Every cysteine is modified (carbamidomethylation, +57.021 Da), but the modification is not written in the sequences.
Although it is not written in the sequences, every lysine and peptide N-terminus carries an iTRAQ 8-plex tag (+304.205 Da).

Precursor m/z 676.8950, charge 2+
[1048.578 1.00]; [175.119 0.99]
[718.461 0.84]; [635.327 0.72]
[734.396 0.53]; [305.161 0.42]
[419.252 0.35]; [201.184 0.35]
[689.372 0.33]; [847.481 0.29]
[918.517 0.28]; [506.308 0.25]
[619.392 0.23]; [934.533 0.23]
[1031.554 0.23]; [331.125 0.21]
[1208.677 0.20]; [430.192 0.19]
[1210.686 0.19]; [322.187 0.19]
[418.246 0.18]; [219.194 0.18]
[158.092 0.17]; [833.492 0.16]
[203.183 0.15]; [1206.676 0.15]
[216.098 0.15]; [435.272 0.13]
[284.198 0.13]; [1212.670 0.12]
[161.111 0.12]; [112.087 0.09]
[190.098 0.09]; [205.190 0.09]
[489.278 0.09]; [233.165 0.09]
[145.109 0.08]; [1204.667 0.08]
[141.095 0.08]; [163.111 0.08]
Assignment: NTDVLALFR
Confidence: very strong
Modified residues: only the fixed ones; Calculated mass: 1351.7767 Da; Bond coverage: 8 of 8; Source protein: Ribulose bisphosphate carboxylase large chain (rbcL, Q9TK52); Residues the ladder does not order: none
Peak assignments:
[1048.578 1.00] [?]; [175.119 0.99] [y1]
[718.461 0.84] [y6]; [635.327 0.72] [b3]
[734.396 0.53] [b4]; [305.161 0.42] [y2-17]
[419.252 0.35] [b1]; [201.184 0.35] [?]
[689.372 0.33] [?]; [847.481 0.29] [b5]
[918.517 0.28] [b6]; [506.308 0.25] [y4]
[619.392 0.23] [y5]; [934.533 0.23] [y8]
[1031.554 0.23] [?]; [331.125 0.21] [?]
[1208.677 0.20] [?]; [430.192 0.19] [?]
[1210.686 0.19] [?]; [322.187 0.19] [y2]
[418.246 0.18] [y3-17]; [219.194 0.18] [?]
[158.092 0.17] [y1-17]; [833.492 0.16] [y7]
[203.183 0.15] [?]; [1206.676 0.15] [?]
[216.098 0.15] [?]; [435.272 0.13] [y3]
[284.198 0.13] [VLA internal]; [1212.670 0.12] [?]
[161.111 0.12] [?]; [112.087 0.09] [imm R-17]
[190.098 0.09] [?]; [205.190 0.09] [?]
[489.278 0.09] [y4-17]; [233.165 0.09] [?]
[145.109 0.08] [?]; [1204.667 0.08] [?]
[141.095 0.08] [?]; [163.111 0.08] [?]

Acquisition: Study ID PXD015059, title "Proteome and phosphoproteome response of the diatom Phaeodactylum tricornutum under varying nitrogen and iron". The sample was sourced from Phaeodactylum tricornutum. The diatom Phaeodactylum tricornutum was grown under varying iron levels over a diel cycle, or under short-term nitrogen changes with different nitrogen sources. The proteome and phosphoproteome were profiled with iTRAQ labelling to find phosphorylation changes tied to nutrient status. The digest was prepared with trypsin. What were the spectra measured on? LTQ Orbitrap Velos.